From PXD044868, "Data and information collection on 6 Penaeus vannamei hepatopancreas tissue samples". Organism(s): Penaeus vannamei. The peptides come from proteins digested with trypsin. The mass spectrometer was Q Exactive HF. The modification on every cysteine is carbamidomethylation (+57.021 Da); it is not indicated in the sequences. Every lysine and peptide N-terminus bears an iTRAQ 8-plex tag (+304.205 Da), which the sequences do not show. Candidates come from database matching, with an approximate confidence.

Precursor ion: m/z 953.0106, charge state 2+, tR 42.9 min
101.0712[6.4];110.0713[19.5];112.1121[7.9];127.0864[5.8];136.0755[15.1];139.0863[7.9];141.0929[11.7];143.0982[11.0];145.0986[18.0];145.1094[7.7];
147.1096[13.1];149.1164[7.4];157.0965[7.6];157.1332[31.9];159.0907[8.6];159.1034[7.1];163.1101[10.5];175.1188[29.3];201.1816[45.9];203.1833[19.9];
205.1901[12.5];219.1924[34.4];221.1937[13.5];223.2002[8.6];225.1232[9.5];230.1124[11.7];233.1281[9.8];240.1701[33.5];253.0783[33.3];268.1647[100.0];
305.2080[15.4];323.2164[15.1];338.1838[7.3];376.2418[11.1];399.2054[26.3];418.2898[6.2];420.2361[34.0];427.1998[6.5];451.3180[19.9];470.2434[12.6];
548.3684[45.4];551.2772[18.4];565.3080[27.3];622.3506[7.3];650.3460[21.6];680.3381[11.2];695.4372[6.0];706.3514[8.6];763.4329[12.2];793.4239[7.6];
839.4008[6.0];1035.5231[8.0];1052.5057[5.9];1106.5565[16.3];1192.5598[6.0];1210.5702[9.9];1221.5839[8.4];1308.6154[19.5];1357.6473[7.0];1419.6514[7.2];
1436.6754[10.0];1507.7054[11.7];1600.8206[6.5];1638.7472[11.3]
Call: DMVLCESAFPK (0.99)
Monoisotopic mass: 1903.9997 Da | Cleavages seen: 8 of 10 | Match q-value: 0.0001 | Observed mass: 1904.007 Da
Marked peaks:
  420.2361 b1
  451.3180 y1
  548.3684 y2
  551.2772 b2
  622.3506 a3
  650.3460 b3
  695.4372 y3
  763.4329 b4
  1052.5057 b6
  1192.5598 b8-H2O
  1210.5702 b8
  1357.6473 b9
  1436.6754 b10-H2O